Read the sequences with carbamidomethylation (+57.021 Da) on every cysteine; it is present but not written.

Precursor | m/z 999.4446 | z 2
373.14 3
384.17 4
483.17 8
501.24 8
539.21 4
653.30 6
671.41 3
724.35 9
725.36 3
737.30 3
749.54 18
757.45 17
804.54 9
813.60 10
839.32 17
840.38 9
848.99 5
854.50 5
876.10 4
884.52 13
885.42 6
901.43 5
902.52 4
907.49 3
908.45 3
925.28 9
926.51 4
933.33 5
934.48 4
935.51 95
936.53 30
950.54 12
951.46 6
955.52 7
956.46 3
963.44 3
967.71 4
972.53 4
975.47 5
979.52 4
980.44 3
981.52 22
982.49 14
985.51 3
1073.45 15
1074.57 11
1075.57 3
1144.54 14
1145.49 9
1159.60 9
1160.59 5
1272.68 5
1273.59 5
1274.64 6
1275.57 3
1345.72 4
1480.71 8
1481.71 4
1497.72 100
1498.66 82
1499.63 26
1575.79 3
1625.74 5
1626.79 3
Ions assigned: [(373.14, "b4"), (483.17, "b5-H2O"), (501.24, "b5"), (539.21, "y4"), (653.30, "y5"), (724.35, "y6"), (725.36, "y6 M+1"), (749.54, "y13 2+"), (804.54, "y14-H2O 2+"), (813.60, "y14 2+"), (839.32, "y7"), (840.38, "y7 M+1"), (848.99, "y15 2+"), (854.50, "b8"), (884.52, "y16 2+"), (907.49, "b9-H2O"), (908.45, "b9-NH3"), (979.52, "b10-NH3"), (980.44, "b10-NH3 M+1"), (985.51, "y8-NH3"), (1073.45, "y9"), (1074.57, "y9 M+1"), (1144.54, "y10"), (1145.49, "y10 M+1"), (1159.60, "b11"), (1160.59, "b11 M+1"), (1272.68, "y11"), (1273.59, "y11 M+1"), (1274.64, "b12"), (1275.57, "b12 M+1"), (1345.72, "b13"), (1480.71, "y13-NH3"), (1481.71, "y13-NH3 M+1"), (1497.72, "y13"), (1498.66, "y13 M+1"), (1625.74, "y14"), (1626.79, "y14 M+1")]
First choice: TEAAQPQQAAYDANDYNK [0.99]
Modified residues: none
Elemental formula: C84H124N24O33
Monoisotopic mass: 1996.8763 Da
Backbone bonds with an ion: 11 of 17
Stretches of unproven order: T1-E2, P6-Q7, A10-Y11, D15-K18

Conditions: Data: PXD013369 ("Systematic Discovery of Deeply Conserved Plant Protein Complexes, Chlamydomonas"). Species: Chlamydomonas reinhardtii. Recorded for this sample: run type: fraction series; material: whole cells; fraction: 50. The enzyme used for digestion was trypsin. The technique used to fragment the peptides was CID. Fragments were measured at unit resolution, so match them within 0.5 m/z.